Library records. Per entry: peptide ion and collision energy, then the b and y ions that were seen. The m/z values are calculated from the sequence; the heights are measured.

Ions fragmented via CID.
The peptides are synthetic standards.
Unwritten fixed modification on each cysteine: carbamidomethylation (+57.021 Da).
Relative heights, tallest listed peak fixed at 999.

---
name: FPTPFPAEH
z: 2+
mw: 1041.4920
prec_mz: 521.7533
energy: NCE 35
mzs: [156.077, 227.108, 245.128, 285.119, 300.642, 346.176, 349.169, 356.156, 399.693, 443.229, 448.219, 453.209, 590.297, 600.278, 697.330, 798.378, 887.430, 895.431]
intensities: [67, 13, 200, 27, 80, 386, 133, 27, 453, 93, 333, 346, 53, 120, 999, 413, 200, 27]
label: ["y1+", "y4++", "b2+", "y2+", "y5++", "b3+", "y6++", "y3+", "y7++", "b4+", "y8++", "y4+", "b5+", "y5+", "y6+", "y7+", "b8+", "y8+"]

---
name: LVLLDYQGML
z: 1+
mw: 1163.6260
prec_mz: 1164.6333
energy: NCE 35
mzs: [439.328, 554.355, 611.286, 717.418, 726.313, 839.397, 845.477, 902.498, 952.481, 1033.539, 1051.549]
intensities: [10, 30, 70, 140, 60, 80, 240, 220, 180, 999, 80]
label: ["b4+", "b5+", "y5+", "b6+", "y6+", "y7+", "b7+", "b8+", "y8+", "b9+", "y9+"]

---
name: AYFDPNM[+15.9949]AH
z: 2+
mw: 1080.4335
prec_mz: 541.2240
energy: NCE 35
mzs: [156.077, 227.114, 235.108, 244.600, 293.126, 350.640, 374.149, 382.176, 424.174, 488.192, 497.203, 505.705, 585.245, 594.256, 700.272, 708.299, 847.340, 855.334, 926.371]
intensities: [50, 40, 390, 20, 140, 20, 20, 170, 959, 90, 490, 699, 709, 20, 619, 30, 999, 60, 90]
label: ["y1+", "y2+", "b2+", "y4++", "y5++", "y6++", "y3+", "b3+", "y7++", "y4+", "b4+", "y8++", "y5+", "b5+", "y6+", "b6+", "y7+", "b7+", "b8+"]

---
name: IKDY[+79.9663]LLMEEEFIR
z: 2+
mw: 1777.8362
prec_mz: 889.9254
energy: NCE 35
mzs: [288.203, 357.213, 411.703, 413.709, 435.271, 479.229, 533.766, 543.751, 564.314, 590.308, 600.243, 608.272, 672.793, 693.357, 711.822, 713.327, 746.328, 769.336, 802.870, 822.399, 826.411, 833.383, 953.440, 957.452, 1066.524, 1086.494, 1179.608, 1215.537, 1344.579, 1422.637, 1491.648, 1537.664, 1604.732, 1665.759]
intensities: [40, 120, 10, 30, 150, 10, 10, 10, 360, 20, 160, 20, 20, 430, 70, 270, 110, 70, 40, 659, 629, 509, 999, 440, 719, 270, 270, 140, 170, 190, 110, 749, 180, 10]
label: ["y2+", "b3+", "y6++", "b6++", "y3+", "b7++", "y8++", "b8++", "y4+", "y9++", "b4+", "b9++", "b10++", "y5+", "y10++", "b5+", "b11++", "y11++", "b12++", "y6+", "b6+", "y12++", "y7+", "b7+", "y8+", "b8+", "y9+", "b9+", "b10+", "y10+", "b11+", "y11+", "b12+", "y12+"]

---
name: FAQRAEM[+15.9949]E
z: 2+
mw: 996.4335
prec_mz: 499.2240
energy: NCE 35
mzs: [148.060, 219.113, 295.096, 347.171, 352.180, 390.171, 424.138, 425.697, 574.310, 651.277, 703.352, 779.335, 850.372]
intensities: [50, 180, 310, 60, 40, 150, 70, 999, 350, 210, 689, 460, 360]
label: ["y1+", "b2+", "y2+", "b3+", "b6++", "y6++", "y3+", "b7++", "b5+", "y5+", "b6+", "y6+", "y7+"]

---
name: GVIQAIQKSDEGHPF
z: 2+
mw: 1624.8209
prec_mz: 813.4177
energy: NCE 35
mzs: [263.139, 398.240, 400.198, 419.761, 457.219, 458.712, 469.277, 520.790, 522.741, 579.283, 582.361, 585.312, 586.262, 614.801, 678.831, 682.352, 701.289, 710.420, 730.878, 735.373, 784.907, 788.321, 838.515, 916.416, 925.547, 1040.573, 1044.474, 1157.559, 1169.616, 1226.638, 1228.596, 1356.654, 1363.696, 1460.749]
intensities: [110, 30, 20, 10, 40, 10, 60, 30, 30, 20, 70, 60, 160, 20, 270, 739, 80, 90, 999, 160, 230, 90, 20, 90, 50, 380, 70, 110, 70, 110, 80, 20, 270, 20]
label: ["y2+", "b4+", "y3+", "b8++", "y4+", "y8++", "b5+", "b10++", "y9++", "y10++", "b6+", "b11++", "y5+", "y11++", "y12++", "b13++", "y6+", "b7+", "b14++", "y13++", "y14++", "y7+", "b8+", "y8+", "b9+", "b10+", "y9+", "y10+", "b11+", "b12+", "y11+", "y12+", "b13+", "b14+"]

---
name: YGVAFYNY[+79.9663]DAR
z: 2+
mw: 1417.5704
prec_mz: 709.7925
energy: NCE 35
mzs: [221.092, 246.156, 320.160, 361.183, 391.198, 441.163, 514.697, 538.266, 550.216, 599.750, 604.213, 628.261, 701.329, 718.256, 815.372, 881.319, 1028.387, 1058.402, 1099.424, 1173.429, 1198.493, 1244.466]
intensities: [80, 170, 150, 30, 110, 30, 60, 160, 90, 130, 100, 40, 180, 240, 20, 999, 799, 20, 579, 290, 10, 20]
label: ["b2+", "y2+", "b3+", "y3+", "b4+", "y6++", "y7++", "b5+", "y8++", "y9++", "y4+", "y10++", "b6+", "y5+", "b7+", "y6+", "y7+", "b8+", "y8+", "b9+", "y9+", "b10+"]

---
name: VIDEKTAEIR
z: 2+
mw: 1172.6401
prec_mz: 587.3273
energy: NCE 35
mzs: [175.119, 213.160, 288.203, 328.187, 343.690, 359.216, 379.208, 417.246, 423.738, 443.729, 457.229, 481.251, 488.283, 500.271, 537.793, 589.330, 686.372, 717.425, 757.409, 846.468, 886.452, 961.495, 999.536, 1074.579]
intensities: [169, 91, 830, 169, 39, 117, 13, 78, 208, 26, 208, 999, 298, 65, 545, 39, 104, 467, 117, 324, 506, 700, 104, 13]
label: ["y1+", "b2+", "y2+", "b3+", "b6++", "y6++", "b7++", "y3+", "y7++", "b8++", "b4+", "y8++", "y4+", "b9++", "y9++", "y5+", "b6+", "y6+", "b7+", "y7+", "b8+", "y8+", "b9+", "y9+"]

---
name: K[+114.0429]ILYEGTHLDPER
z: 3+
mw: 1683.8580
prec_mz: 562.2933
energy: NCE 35
mzs: [175.119, 304.162, 315.166, 356.229, 381.213, 383.696, 401.214, 434.220, 460.248, 462.730, 469.313, 516.241, 527.252, 528.777, 585.319, 608.783, 629.325, 632.377, 642.833, 665.325, 691.359, 721.867, 755.880, 761.419, 766.384, 818.441, 867.432, 919.488, 924.453]
intensities: [90, 10, 10, 210, 10, 170, 629, 30, 10, 260, 200, 140, 130, 140, 70, 340, 170, 40, 549, 999, 20, 130, 90, 90, 60, 20, 20, 40, 20]
label: ["y1+", "y2+", "y5++", "b2+", "b5++", "y6++", "y3+", "y7++", "b7++", "y8++", "b3+", "y4+", "y9++", "b8++", "b9++", "y10++", "y5+", "b4+", "b10++", "y11++", "b11++", "y12++", "b12++", "b5+", "y6+", "b6+", "y7+", "b7+", "y8+"]

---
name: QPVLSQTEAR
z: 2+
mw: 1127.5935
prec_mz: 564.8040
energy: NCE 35
mzs: [175.119, 246.156, 375.199, 402.714, 438.271, 452.248, 476.246, 500.775, 525.303, 604.305, 691.337, 804.421, 883.452, 903.489]
intensities: [30, 200, 110, 80, 10, 160, 320, 10, 10, 300, 999, 290, 20, 50]
label: ["y1+", "y2+", "y3+", "y7++", "b4+", "y8++", "y4+", "y9++", "b5+", "y5+", "y6+", "y7+", "b8+", "y8+"]

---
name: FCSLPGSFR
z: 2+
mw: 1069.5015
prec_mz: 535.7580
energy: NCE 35
mzs: [175.119, 282.150, 308.106, 322.187, 395.138, 462.224, 466.241, 508.222, 563.294, 676.378, 749.329, 763.410, 923.440]
intensities: [10, 50, 340, 20, 110, 150, 40, 160, 999, 130, 10, 979, 20]
label: ["y1+", "y5++", "b2+", "y2+", "b3+", "y8++", "y4+", "b4+", "y5+", "y6+", "b7+", "y7+", "y8+"]

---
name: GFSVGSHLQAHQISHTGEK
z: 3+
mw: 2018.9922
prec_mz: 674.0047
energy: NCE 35
mzs: [205.097, 292.129, 333.177, 391.198, 434.225, 450.233, 457.230, 518.762, 554.281, 561.278, 571.283, 618.310, 625.307, 658.315, 725.365, 743.381, 771.400, 785.394, 786.898, 793.895, 815.408, 844.419, 864.942, 872.929, 899.458, 908.458, 913.453, 937.451, 984.490, 1036.517, 1107.554, 1121.549]
intensities: [20, 60, 20, 10, 30, 20, 20, 70, 30, 130, 60, 60, 240, 110, 20, 140, 110, 40, 190, 40, 999, 40, 380, 10, 170, 579, 20, 130, 30, 20, 10, 30]
label: ["b2+", "b3+", "y3+", "b4+", "y4+", "y8++", "b9++", "y9++", "y10++", "b11++", "y5+", "y11++", "b12++", "y6+", "b14++", "y13++", "y7+", "b8+", "y14++", "b15++", "y15++", "b16++", "y16++", "b17++", "y8+", "y17++", "b9+", "b18++", "b10+", "y9+", "y10+", "b11+"]